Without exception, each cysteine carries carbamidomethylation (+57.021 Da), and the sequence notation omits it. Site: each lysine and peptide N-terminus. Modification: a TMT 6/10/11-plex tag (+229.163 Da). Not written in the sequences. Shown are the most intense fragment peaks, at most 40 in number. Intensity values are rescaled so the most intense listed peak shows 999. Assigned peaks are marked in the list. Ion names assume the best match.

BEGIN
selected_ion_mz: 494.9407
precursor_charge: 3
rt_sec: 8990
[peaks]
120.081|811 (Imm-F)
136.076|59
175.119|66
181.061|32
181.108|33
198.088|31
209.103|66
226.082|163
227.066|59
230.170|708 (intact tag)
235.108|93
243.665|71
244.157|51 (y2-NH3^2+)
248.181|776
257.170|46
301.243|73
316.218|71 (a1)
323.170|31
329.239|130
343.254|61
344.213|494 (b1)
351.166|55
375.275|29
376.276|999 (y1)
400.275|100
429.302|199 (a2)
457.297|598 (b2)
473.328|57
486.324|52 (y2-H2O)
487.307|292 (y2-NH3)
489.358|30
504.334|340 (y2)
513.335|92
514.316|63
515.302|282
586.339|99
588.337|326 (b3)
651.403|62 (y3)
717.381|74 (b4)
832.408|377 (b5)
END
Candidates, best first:
* NLMEDFQK, probability 99%
Formula: C60[13C]8H109N13[15N]2O19S
Calculated mass: 1481.7954 Da
Mass error: +3.3 ppm
Intensity explained: 68%
Bond coverage: 7 of 7
Protein: Vacuolar protein sorting-associated protein 45 (VPS45, Q9NRW7)
Protein positions: 289-296
Protein's organism: Homo sapiens
Neutral mass: 1481.800 Da
Residues the ladder does not order: none

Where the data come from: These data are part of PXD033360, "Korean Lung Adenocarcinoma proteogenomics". Sample organism: Homo sapiens. The protease used was trypsin. Which instrument and fragmentation? Q Exactive and HCD.